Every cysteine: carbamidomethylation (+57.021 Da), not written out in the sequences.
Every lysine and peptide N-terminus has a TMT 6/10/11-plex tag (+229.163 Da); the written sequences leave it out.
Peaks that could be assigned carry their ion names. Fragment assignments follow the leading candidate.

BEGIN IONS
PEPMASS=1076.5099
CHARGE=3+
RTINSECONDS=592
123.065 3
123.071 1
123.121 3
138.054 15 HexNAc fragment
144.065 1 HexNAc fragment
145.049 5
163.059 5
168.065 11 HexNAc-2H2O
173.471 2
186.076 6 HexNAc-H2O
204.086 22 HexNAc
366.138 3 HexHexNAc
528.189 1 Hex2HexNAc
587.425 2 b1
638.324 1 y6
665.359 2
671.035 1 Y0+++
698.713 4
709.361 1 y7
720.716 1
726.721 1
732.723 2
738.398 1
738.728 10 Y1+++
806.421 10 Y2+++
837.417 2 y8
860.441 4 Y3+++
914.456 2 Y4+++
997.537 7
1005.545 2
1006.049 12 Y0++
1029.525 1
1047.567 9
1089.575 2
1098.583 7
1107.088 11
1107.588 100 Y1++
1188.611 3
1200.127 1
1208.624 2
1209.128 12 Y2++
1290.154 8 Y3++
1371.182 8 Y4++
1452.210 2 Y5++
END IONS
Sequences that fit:
#1 KVAN[Glycan:HexNAc2Hex5]SSEQAGSYVGR, good, 90%
PTMs: an N-glycan of composition HexNAc2Hex5 on N4; Elemental formula: C126[13C]8H221N25[15N]2O63; Mass error: -1.5 ppm; Matched intensity: 76%; Cleavages seen: 4 of 14; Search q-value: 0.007; Source protein: Hydrolase-like protein (CTHT_0049390, G0SB94); Location: 140-154

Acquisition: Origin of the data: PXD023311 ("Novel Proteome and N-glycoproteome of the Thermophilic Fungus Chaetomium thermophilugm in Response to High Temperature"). Source species: Thermochaetoides thermophila. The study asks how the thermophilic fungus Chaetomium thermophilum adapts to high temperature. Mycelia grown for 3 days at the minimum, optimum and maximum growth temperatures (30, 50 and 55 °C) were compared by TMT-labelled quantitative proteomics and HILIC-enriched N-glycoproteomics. Recorded for this sample: strain: CGMCC 3.17990; material: mycelium; medium: CCM medium; time: 3 days growth; temperature: 30, 50 and 55 °C mixed in one TMT set; fraction: 9. enzyme=trypsin. Fragmentation: HCD; instrument: Q Exactive Plus.